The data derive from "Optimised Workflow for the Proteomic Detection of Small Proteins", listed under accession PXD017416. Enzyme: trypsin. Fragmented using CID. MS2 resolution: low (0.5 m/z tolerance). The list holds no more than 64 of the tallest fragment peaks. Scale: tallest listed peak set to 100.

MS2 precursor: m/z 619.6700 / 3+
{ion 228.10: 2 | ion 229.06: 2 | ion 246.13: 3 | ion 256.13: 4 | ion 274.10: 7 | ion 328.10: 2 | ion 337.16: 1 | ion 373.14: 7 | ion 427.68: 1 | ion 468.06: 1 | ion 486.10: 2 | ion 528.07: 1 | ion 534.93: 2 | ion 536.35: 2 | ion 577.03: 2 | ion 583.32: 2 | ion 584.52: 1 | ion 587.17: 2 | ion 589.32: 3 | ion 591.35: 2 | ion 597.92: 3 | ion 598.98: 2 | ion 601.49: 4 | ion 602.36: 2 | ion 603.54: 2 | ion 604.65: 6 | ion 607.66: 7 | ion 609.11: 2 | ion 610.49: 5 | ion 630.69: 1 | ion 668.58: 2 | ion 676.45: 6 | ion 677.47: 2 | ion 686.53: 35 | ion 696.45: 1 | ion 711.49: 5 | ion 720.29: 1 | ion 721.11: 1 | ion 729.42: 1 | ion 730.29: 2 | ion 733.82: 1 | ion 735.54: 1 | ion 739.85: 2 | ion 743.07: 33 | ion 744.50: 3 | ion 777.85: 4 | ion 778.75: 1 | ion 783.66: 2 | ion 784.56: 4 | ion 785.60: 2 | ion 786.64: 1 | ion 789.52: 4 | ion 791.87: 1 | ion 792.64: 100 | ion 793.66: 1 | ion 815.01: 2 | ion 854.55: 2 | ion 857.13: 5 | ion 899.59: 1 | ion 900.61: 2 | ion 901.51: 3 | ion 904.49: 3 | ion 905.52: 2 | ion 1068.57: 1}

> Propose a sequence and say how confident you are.
(cam)-SEVLPRDVDLSVELTK
Estimated confidence: probable

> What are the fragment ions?
589.32 is y5; 676.45 is y6; 789.52 is y7; 904.49 is y8; 686.53 is y12(2+); 743.07 is y13(2+); 792.64 is y14(2+); 857.13 is y15(2+); 274.10 is b2; 373.14 is b3; 534.93 is b9(2+); 591.35 is b10(2+); 256.13 is b2-H2O; 246.13 is a2; 677.47 is y6 iso1; 905.52 is y8 iso1

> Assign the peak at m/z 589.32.
Ion y5 is the peak at m/z 589.32: the last 5 residues (VELTK), charge 1+.

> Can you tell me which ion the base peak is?
Identity of m/z 792.64: y14(2+) - the last 14 residues (VLPRDVDLSVELTK), charge 2+.

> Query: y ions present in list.
y5, y6, y7, y8, y12, y13, y14 and y15.